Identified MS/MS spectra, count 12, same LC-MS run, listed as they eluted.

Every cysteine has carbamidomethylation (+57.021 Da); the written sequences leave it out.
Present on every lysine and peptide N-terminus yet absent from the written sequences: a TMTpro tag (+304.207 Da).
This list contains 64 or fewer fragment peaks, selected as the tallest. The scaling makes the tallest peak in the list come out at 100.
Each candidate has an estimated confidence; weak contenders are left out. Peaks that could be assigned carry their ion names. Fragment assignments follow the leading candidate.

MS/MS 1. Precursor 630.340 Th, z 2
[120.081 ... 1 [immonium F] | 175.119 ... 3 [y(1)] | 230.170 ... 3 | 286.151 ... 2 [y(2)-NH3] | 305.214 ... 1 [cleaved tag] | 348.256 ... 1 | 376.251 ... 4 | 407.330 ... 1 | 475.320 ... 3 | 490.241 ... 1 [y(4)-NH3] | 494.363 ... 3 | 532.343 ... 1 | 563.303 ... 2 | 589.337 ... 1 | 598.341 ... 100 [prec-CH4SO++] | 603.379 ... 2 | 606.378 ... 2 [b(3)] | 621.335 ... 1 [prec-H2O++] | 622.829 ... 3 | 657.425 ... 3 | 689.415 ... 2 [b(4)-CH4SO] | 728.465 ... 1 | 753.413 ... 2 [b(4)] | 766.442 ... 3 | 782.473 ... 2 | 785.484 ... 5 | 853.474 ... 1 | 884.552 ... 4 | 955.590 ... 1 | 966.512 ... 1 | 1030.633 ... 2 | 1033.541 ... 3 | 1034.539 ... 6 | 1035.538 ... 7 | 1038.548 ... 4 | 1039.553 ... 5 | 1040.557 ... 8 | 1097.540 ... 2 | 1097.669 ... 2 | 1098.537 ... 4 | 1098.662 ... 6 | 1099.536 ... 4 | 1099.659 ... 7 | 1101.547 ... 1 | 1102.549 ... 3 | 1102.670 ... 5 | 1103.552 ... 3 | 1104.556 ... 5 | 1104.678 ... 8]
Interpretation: STLM[Oxidation]FGQR
Match confidence: 0.90
Mods: oxidation on M4; Formula: C48[13C]7H91N13[15N]2O16S; Share of listed intensity explained: 47%; Residues whose order the peaks leave open: S1-L3, F5-Q7

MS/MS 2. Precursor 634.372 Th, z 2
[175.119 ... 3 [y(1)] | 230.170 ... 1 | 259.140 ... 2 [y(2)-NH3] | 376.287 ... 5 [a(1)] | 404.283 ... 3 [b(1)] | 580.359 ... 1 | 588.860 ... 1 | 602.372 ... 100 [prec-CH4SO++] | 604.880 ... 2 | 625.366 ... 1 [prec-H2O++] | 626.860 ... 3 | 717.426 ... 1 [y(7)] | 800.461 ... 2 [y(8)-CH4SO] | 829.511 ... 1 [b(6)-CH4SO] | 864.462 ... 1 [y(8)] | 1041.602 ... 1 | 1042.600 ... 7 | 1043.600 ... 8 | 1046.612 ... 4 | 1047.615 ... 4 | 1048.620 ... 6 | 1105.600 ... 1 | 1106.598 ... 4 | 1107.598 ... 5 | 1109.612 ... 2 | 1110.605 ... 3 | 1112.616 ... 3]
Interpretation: VM[Oxidation]ATIGVTR
Match confidence: 0.90
Mods: oxidation on M2; Formula: C48[13C]7H99N13[15N]2O16S; Share of listed intensity explained: 68%; Residues whose order the peaks leave open: A3-T8

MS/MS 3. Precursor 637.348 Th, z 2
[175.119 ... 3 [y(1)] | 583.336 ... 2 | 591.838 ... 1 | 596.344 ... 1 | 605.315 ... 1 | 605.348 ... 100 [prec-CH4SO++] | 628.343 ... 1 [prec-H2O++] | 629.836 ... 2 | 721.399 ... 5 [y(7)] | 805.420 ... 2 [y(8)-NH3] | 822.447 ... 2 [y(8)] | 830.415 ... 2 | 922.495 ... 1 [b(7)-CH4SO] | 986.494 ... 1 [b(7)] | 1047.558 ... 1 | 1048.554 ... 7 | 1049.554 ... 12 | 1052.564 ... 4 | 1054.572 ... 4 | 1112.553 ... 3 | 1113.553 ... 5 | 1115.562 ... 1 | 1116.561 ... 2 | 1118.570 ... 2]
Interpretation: M[Oxidation]TFGTAGLR
Match confidence: 0.90
Mods: oxidation on M1; Formula: C49[13C]7H93N13[15N]2O16S; Share of listed intensity explained: 69%; Residues whose order the peaks leave open: F3-G7

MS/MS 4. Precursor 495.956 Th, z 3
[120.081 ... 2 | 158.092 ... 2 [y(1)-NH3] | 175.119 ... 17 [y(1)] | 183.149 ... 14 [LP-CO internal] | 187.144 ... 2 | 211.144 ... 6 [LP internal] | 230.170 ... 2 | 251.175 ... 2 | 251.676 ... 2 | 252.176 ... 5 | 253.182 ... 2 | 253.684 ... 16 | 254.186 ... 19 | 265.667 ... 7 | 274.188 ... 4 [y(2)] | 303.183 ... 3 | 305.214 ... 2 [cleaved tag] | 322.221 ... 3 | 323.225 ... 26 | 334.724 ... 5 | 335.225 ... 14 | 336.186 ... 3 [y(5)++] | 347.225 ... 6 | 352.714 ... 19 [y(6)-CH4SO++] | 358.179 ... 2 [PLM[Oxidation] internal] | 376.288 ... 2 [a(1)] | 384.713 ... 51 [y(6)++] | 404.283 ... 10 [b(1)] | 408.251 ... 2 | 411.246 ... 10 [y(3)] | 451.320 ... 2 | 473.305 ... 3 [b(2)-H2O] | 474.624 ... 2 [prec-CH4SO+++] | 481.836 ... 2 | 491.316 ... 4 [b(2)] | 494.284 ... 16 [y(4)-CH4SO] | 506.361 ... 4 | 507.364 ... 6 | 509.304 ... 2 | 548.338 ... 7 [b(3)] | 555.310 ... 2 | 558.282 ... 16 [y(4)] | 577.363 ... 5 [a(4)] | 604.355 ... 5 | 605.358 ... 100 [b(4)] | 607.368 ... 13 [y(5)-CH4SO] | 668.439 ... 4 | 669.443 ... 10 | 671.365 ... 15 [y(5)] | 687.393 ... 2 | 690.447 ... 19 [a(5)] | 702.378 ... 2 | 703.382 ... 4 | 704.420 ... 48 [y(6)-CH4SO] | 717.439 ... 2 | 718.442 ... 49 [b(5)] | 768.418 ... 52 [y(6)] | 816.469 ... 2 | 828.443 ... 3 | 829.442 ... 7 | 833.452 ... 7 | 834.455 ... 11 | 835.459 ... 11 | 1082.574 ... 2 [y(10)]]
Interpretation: VSGGLPLM[Oxidation]HVR
Match confidence: 0.99
Mods: oxidation on M8; Formula: C59[13C]7H113N17[15N]2O17S; Share of listed intensity explained: 71%; Residues whose order the peaks leave open: none

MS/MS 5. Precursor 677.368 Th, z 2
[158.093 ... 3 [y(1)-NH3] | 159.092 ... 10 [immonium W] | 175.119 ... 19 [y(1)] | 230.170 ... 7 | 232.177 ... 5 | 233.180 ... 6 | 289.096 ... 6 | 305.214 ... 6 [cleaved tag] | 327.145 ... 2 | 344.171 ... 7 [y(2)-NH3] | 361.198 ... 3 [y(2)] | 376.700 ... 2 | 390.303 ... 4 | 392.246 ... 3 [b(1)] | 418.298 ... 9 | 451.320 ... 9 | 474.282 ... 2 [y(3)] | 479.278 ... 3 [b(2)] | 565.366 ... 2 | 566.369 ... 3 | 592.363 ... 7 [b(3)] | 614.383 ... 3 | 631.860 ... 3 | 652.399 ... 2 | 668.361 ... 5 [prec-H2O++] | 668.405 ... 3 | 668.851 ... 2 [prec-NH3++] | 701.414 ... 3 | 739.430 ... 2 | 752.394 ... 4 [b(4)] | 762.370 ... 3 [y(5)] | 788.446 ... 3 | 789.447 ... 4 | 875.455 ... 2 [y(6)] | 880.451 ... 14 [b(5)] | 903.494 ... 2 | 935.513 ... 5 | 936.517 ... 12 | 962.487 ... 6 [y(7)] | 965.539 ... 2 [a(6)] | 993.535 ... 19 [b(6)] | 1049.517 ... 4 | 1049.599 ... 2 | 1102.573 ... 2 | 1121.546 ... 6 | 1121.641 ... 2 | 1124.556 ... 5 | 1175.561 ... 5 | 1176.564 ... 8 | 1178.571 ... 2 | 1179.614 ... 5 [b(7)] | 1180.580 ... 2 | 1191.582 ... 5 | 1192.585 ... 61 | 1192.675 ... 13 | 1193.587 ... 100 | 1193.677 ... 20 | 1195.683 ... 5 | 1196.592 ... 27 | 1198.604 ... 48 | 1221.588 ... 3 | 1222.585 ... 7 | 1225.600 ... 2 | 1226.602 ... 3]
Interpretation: SSLCQLWR
Match confidence: 0.99
Mods: only the fixed ones; Formula: C53[13C]7H97N15[15N]2O16S; Share of listed intensity explained: 23%; Residues whose order the peaks leave open: none

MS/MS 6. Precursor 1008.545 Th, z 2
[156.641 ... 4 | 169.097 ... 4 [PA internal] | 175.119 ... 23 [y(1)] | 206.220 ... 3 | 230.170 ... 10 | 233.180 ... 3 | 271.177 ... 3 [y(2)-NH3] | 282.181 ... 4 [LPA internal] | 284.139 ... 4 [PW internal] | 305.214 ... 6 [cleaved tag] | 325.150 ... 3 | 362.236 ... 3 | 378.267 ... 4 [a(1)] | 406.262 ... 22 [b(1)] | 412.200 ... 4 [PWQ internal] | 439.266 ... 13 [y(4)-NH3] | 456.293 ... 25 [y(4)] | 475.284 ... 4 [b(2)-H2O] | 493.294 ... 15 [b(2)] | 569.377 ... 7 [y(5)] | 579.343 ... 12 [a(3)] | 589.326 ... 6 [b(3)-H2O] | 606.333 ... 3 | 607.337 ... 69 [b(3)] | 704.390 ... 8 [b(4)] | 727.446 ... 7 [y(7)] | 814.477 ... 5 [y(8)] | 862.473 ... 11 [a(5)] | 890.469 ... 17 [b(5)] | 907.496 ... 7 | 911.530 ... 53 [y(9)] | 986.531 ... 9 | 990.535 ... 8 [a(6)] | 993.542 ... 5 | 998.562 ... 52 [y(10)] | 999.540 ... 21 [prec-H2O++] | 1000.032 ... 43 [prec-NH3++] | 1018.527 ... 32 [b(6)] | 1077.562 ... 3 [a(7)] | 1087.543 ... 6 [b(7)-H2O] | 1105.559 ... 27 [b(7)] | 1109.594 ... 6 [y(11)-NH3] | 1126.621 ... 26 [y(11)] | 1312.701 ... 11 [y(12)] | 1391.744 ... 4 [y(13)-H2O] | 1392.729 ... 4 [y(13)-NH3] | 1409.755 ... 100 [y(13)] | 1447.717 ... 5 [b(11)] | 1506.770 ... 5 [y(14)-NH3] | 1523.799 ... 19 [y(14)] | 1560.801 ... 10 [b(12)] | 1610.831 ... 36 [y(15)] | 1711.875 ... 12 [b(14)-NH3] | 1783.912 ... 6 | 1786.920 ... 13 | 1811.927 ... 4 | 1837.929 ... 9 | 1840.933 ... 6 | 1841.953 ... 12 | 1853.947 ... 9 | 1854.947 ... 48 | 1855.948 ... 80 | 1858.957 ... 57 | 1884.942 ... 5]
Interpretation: TSNPWQSPSGTLPALR
Match confidence: 0.99
Mods: only the fixed ones; Formula: C83[13C]7H143N23[15N]2O27; Share of listed intensity explained: 72%; Residues whose order the peaks leave open: G10-T11, P13-L15

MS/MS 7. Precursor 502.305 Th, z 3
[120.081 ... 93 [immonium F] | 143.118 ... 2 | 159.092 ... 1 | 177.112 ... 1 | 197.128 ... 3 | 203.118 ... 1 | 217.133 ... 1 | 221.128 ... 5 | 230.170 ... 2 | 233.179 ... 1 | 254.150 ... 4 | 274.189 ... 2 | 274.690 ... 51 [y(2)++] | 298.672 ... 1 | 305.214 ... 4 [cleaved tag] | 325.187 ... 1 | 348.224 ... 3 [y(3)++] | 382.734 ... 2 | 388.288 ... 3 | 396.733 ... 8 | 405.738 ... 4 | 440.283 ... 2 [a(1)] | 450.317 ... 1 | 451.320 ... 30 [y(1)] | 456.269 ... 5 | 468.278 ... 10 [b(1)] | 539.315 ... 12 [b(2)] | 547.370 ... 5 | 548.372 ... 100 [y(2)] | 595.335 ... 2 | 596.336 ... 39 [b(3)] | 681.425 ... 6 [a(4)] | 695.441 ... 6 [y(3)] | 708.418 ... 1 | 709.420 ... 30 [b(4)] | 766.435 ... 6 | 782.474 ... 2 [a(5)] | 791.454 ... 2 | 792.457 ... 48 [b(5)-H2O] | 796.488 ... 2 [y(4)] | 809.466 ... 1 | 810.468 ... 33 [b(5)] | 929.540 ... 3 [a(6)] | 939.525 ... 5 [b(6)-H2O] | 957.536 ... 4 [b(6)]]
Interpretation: YAGLTFPK
Match confidence: 0.99
Mods: only the fixed ones; Formula: C60[13C]14H115N11[15N]4O17; Share of listed intensity explained: 88%; Residues whose order the peaks leave open: none

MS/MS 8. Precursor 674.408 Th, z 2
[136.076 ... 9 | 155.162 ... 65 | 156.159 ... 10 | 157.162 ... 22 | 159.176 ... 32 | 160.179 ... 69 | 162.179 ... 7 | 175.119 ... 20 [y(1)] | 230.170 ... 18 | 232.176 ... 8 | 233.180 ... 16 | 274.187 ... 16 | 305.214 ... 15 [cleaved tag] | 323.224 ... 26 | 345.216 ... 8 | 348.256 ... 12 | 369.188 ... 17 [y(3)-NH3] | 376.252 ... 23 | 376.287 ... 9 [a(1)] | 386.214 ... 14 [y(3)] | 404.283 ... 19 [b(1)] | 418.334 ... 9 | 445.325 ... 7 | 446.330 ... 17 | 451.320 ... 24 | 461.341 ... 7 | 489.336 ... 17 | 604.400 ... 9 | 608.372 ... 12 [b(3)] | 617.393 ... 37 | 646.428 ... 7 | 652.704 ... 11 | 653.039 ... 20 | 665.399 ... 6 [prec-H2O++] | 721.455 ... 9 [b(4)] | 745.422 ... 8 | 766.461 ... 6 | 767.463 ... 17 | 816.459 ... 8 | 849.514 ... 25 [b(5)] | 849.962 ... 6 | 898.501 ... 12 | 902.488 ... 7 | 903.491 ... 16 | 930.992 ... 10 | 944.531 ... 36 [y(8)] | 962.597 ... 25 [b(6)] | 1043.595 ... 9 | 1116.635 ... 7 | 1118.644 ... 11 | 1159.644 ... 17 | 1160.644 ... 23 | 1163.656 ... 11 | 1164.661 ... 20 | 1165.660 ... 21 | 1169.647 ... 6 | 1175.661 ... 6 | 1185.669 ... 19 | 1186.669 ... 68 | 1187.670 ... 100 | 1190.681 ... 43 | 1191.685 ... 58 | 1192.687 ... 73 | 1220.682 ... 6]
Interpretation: VGFLQIPNR
Match confidence: 0.90
Mods: only the fixed ones; Formula: C56[13C]7H103N15[15N]2O15; Share of listed intensity explained: 16%; Residues whose order the peaks leave open: G2-F3, P7-N8

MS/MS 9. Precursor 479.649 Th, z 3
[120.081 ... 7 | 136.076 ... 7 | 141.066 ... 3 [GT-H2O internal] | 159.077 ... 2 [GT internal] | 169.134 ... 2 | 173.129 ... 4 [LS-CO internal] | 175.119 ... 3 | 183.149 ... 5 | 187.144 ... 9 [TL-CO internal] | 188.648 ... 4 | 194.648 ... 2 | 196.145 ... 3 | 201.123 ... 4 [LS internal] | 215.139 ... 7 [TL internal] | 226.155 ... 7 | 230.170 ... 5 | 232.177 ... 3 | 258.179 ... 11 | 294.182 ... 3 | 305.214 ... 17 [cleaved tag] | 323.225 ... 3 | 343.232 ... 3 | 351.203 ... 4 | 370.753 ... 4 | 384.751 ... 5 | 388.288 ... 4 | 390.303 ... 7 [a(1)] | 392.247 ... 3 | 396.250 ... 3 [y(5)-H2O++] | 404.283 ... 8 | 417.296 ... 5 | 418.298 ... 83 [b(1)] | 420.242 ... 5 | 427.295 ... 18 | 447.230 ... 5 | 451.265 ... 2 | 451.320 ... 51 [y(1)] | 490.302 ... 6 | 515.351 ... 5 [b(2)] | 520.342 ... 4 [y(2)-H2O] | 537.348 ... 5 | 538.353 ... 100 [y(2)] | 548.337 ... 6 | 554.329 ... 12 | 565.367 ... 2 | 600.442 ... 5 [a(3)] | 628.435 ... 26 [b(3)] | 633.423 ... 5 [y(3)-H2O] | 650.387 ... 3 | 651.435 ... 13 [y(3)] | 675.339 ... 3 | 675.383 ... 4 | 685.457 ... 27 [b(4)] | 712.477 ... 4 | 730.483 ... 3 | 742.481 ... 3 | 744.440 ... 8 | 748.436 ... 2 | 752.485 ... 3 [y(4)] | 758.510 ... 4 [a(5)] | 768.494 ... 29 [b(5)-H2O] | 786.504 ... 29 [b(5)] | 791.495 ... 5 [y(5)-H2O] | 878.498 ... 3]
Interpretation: LPLGTLSK
Match confidence: 0.99
Mods: only the fixed ones; Formula: C54[13C]14H119N11[15N]4O17; Share of listed intensity explained: 70%; Residues whose order the peaks leave open: none

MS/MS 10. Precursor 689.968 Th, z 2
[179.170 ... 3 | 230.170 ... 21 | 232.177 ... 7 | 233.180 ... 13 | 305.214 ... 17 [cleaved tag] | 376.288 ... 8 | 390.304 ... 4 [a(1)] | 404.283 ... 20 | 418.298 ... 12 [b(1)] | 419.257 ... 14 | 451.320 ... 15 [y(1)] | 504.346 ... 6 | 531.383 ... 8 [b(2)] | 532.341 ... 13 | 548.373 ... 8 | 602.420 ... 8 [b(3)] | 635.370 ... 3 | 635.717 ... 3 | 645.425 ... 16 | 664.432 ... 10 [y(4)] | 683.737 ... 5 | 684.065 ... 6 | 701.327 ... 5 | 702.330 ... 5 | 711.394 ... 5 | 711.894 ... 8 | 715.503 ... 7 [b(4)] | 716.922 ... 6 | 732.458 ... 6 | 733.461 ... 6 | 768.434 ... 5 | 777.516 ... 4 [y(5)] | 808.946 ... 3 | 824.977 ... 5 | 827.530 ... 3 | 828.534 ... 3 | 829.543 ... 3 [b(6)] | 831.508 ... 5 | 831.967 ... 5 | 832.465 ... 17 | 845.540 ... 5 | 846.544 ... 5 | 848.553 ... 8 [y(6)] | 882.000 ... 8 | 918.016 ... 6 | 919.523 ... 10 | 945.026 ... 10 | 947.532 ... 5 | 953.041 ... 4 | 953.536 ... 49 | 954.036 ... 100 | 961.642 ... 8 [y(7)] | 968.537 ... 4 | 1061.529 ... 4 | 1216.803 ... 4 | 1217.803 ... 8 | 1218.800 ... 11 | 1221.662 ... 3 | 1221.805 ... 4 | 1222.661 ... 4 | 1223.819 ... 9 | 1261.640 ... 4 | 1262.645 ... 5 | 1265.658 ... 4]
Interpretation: LIAIGGVK
Match confidence: 0.90
Mods: only the fixed ones; Formula: C52[13C]14H117N11[15N]4O15; Share of listed intensity explained: 17%; Residues whose order the peaks leave open: none

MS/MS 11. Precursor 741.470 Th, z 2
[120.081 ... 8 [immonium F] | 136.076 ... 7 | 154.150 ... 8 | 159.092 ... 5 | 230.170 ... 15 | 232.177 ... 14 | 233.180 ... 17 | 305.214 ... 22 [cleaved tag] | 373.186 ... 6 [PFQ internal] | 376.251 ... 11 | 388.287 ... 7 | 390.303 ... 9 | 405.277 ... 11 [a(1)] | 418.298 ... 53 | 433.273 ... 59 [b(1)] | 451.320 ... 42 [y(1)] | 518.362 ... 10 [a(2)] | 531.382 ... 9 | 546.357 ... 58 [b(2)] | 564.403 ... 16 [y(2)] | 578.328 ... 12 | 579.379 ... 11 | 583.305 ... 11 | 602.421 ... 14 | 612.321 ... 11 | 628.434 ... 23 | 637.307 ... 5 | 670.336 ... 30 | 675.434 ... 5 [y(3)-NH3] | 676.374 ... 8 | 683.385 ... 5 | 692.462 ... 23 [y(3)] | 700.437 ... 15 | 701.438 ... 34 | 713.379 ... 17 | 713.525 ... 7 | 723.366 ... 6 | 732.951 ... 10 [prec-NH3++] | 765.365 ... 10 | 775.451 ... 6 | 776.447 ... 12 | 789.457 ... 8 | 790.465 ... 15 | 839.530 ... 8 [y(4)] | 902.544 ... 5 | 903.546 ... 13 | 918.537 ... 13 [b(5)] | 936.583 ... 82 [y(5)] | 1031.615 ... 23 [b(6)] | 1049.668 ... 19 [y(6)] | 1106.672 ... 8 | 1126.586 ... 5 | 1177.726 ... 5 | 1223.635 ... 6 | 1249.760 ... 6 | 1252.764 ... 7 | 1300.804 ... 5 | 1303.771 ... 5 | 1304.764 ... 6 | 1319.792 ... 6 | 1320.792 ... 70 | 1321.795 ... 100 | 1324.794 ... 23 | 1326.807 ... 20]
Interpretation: QLPFQLK
Match confidence: 0.99
Mods: only the fixed ones; Formula: C58[13C]14H118N12[15N]4O16; Share of listed intensity explained: 37%; Residues whose order the peaks leave open: none

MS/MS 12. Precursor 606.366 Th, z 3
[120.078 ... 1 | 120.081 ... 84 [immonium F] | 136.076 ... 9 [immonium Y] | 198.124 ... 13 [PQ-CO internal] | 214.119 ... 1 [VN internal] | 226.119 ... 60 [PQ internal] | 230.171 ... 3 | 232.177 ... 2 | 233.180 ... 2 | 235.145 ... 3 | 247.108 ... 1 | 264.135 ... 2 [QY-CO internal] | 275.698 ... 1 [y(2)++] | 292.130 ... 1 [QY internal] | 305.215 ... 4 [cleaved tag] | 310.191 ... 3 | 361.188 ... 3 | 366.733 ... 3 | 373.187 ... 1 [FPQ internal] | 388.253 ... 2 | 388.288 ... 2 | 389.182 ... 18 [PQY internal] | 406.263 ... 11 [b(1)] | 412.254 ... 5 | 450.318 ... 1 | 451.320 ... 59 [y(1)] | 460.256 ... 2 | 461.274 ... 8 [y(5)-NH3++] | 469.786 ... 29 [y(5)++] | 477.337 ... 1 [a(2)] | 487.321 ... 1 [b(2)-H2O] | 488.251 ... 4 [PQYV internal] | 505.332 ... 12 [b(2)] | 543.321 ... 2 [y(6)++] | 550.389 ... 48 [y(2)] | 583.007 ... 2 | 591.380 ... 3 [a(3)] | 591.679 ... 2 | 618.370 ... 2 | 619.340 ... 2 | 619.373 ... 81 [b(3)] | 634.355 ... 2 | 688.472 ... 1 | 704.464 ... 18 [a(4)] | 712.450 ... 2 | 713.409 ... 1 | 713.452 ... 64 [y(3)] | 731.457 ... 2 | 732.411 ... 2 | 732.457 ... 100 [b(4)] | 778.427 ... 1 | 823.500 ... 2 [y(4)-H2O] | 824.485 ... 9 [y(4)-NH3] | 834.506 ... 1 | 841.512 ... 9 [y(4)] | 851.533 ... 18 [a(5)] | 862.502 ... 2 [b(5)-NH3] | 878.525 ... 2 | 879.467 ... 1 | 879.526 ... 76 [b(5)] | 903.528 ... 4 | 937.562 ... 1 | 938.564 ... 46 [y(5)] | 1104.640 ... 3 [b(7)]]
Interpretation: TVNLFPQYVK
Match confidence: 0.99
Mods: only the fixed ones; Formula: C74[13C]14H139N15[15N]4O21; Share of listed intensity explained: 93%; Residues whose order the peaks leave open: none

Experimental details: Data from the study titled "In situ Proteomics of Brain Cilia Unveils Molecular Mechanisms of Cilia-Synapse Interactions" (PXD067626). The material is from Mus musculus. Sample details: extract: streptavidin-enriched biotinylated proteins; fraction: fraction 11. Digestion was done with trypsin. MS2 fragmentation method: HCD.